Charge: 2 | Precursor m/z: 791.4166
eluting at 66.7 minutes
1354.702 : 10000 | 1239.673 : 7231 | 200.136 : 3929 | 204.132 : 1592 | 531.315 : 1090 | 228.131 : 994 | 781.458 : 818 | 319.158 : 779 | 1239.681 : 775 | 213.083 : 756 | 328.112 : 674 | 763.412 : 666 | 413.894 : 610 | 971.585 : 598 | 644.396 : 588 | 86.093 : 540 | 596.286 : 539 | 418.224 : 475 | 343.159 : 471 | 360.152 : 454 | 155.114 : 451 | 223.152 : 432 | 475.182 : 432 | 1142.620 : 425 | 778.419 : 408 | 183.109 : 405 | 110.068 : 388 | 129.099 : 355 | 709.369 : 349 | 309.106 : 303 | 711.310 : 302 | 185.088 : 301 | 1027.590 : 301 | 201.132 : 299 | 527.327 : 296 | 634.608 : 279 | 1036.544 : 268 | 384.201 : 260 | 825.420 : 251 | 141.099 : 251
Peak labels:
  204.13 y2
  319.16 y3
  418.22 y4
  531.32 y5
  644.40 y6
  781.46 y7
  1027.59 y9
  1142.62 y10
  1239.67 y11
  1354.70 y12
  228.13 b2
  343.16 b3
  709.37 b13-H2O++
  200.14 a2
  328.11 int. DPD
  360.15 int. PDF
  384.20 int. FVH
  475.18 int. DPDF
Assignment: NIDPDFVHILVDGK - almost certain, 99%
Modified residues: none
Elemental formula: C72H112N18O22
Precursor mass error: -0.8 ppm
Protein: FeS assembly ATPase SufC (CPM_0640, A0A1N5TSS3)

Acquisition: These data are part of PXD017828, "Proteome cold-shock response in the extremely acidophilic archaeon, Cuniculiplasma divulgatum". The analysed material came from Cuniculiplasma divulgatum. Recorded for this sample: strain: S5 (JCM 30642T); material: cells; medium: modified DSMZ medium 88. Protein cleavage by trypsin.